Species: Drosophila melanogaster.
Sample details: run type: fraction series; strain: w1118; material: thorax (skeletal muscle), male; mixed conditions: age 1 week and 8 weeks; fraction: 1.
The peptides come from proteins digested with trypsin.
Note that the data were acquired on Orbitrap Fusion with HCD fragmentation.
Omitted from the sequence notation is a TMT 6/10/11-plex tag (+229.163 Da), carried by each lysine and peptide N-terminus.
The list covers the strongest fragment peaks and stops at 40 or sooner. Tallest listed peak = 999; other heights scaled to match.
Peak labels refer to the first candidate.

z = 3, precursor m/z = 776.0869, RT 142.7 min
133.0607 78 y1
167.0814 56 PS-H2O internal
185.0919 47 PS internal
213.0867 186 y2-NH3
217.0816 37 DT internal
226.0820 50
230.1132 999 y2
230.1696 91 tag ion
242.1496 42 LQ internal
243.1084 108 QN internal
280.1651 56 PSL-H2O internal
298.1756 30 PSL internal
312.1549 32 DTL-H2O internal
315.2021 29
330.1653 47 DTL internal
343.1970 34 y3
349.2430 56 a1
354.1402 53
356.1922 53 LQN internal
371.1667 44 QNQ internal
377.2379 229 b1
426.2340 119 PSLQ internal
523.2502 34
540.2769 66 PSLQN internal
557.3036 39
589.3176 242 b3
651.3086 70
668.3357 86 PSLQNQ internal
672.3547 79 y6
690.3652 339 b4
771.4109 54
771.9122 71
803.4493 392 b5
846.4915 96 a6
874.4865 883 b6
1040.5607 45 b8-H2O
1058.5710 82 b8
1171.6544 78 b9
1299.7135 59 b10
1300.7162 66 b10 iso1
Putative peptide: FPDTLAPSLQNQLSELLPN
Match probability: 0.99
Not ruled out: none close
Modifications: only the fixed ones
Mass error: -1.3 ppm
Matched intensity: 92%
Bonds covered: 12 of 18
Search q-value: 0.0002
From protein: DnaJ protein homolog 1 (DnaJ-1, Q24133)
Position in protein: 316-334
Organism: Drosophila melanogaster
Measured neutral mass: 2325.239 Da
Order not fixed by the main ion series: P2-D3, P7-S8, N11-L13, S14-L16